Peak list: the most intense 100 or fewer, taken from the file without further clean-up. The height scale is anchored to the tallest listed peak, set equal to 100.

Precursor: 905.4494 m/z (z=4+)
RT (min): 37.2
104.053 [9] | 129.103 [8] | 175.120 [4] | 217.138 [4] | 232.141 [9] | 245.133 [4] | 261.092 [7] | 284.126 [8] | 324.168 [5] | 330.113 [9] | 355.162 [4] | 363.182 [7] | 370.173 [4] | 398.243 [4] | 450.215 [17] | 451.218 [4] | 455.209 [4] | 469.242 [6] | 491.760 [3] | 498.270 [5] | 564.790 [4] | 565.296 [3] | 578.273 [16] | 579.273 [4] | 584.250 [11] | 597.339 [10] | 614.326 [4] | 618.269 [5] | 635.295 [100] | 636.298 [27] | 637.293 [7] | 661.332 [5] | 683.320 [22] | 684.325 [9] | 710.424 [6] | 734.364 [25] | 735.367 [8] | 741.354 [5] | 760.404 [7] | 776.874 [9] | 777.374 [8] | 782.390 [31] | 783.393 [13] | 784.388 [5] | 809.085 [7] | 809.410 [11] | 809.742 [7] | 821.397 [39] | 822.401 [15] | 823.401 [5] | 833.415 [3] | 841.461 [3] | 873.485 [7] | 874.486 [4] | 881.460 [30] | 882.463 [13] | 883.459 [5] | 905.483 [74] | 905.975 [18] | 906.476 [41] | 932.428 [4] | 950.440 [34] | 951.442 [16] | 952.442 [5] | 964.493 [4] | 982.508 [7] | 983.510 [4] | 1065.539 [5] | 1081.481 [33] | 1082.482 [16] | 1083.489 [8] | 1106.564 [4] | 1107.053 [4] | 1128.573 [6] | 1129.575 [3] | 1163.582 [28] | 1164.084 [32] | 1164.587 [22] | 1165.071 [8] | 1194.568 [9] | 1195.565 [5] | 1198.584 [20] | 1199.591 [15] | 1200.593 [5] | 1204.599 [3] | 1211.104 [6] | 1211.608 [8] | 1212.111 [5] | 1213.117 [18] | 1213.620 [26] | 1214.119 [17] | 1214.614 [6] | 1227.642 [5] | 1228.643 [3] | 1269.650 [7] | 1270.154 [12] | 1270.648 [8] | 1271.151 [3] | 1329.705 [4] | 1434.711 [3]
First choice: VSHMEVVVTTDPADALYKPSANVLMESVGQSMGR
Probability: 99%
Mods: none
Share of listed intensity explained: 77%
Protein's organism: Nitratidesulfovibrio vulgaris
Order not fixed by the main ion series: V1-H3, T10-D11, P12-D14, Y17-A21
Explained peaks:
| m/z | ion |
|---|---|
| 175.120 | y1 |
| 232.141 | y2 |
| 363.182 | y3 |
| 450.215 | y4 |
| 578.273 | y5 |
| 635.295 | y6 |
| 734.364 | y7 |
| 821.397 | y8 |
| 950.440 | y9 |
| 1081.481 | y10 |
| 1194.568 | y11 |
| 1211.104 | y23^2 |
| 324.168 | b3 |
| 455.209 | b4 |
| 584.250 | b5 |
| 683.320 | b6 |
| 782.390 | b7 |
| 881.460 | b8 |
| 982.508 | b9 |
| 491.760 | b9^2 |
| 1198.584 | b11 |
| 741.354 | b14^2 |
| 776.874 | b15^2 |
| 833.415 | b16^2 |
| 1106.564 | b21^2 |
| 1163.582 | b22^2 |
| 1213.117 | b23^2 |
| 809.085 | b23^3 |
| 1269.650 | b24^2 |
| 618.269 | y6-17 |
| 932.428 | y9-18 |
| 964.493 | b9-18 |
| 1065.539 | b10-18 |
| 1204.599 | b23-17^2 |
| 1434.711 | b27-17^2 |
| 217.138 | int(LM-28) |
| 245.133 | int(LM) |
| 261.092 | int(ME) |
| 284.126 | int(DPA) |
| 355.162 | int(PADA) |
| 370.173 | int(PSAN) |
| 398.243 | int(ANVL) |
| 469.242 | int(PSANV) |
| 104.053 | Imm-M |
| 451.218 | y4+i |
| 579.273 | y5+i |
| 636.298 | y6+i |
| 684.325 | b6+i |
| 735.367 | y7+i |
| 777.374 | b15^2+i |
| 783.393 | b7+i |
| 822.401 | y8+i |
| 823.401 | y8+2i |
| 882.463 | b8+i |
| 883.459 | b8+2i |
| 951.442 | y9+i |
| 952.442 | y9+2i |
| 983.510 | b9+i |
| 1082.482 | y10+i |
| 1083.489 | y10+2i |
| 1164.084 | b22^2+i |
| 1164.587 | b22^2+2i |
| 1195.565 | y11+i |
| 1199.591 | b11+i |
| 1200.593 | b11+2i |
| 1211.608 | y23^2+i |
| 1212.111 | y23^2+2i |
| 1213.620 | b23^2+i |
| 1214.119 | b23^2+2i |
| 1214.614 | b23^2+3i |
| 1270.154 | b24^2+i |
| 1270.648 | b24^2+2i |
| 1271.151 | b24^2+3i |

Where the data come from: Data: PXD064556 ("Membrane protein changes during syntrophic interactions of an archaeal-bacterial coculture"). Organisms in this study: Nitratidesulfovibrio vulgaris str. Hildenborough and Methanococcus maripaludis S2. Sample conditions: material: whole cells; medium: CCMA medium, anaerobic, 37 °C; time: stationary phase. Enzyme: trypsin. Instrument: Orbitrap Exploris 480, HCD.